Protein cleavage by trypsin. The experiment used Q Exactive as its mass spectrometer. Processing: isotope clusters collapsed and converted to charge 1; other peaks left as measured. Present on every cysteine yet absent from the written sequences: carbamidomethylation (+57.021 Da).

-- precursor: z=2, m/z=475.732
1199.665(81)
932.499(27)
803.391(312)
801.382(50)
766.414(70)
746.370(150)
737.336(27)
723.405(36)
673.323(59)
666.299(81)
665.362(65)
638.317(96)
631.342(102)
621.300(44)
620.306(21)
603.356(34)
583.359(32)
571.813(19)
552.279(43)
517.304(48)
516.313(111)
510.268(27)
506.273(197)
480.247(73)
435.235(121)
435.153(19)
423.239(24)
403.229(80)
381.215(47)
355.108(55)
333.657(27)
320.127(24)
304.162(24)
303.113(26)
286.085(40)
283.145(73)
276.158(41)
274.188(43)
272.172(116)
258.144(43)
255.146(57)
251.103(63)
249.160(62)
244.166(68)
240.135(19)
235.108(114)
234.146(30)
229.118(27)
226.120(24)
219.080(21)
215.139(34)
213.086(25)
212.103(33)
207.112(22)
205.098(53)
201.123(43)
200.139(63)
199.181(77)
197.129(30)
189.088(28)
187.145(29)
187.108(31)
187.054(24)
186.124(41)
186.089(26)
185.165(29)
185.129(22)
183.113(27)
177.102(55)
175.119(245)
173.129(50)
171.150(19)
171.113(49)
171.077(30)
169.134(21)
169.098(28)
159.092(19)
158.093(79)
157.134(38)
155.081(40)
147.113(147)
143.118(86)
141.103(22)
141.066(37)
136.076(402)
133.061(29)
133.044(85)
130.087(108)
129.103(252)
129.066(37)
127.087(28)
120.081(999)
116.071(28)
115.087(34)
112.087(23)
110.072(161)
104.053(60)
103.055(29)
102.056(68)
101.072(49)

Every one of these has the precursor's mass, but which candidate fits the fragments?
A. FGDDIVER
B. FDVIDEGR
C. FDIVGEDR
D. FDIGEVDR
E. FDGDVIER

The answer is A, FGDDIVER. In terms of matched b and y ions, the counts are 10 for A, 2 for B, 2 for C, 2 for D and 7 for E.

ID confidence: 99%
Assignments: 102.06 (immonium E) | 112.09 (immonium R-NH3) | 120.08 (immonium F) | 158.09 (y1-NH3) | 175.12 (y1) | 177.10 (a2) | 205.10 (b2) | 304.16 (y2) | 320.13 (b3) | 403.23 (y3) | 435.15 (b4) | 516.31 (y4) | 631.34 (y5) | 746.37 (y6) | 803.39 (y7)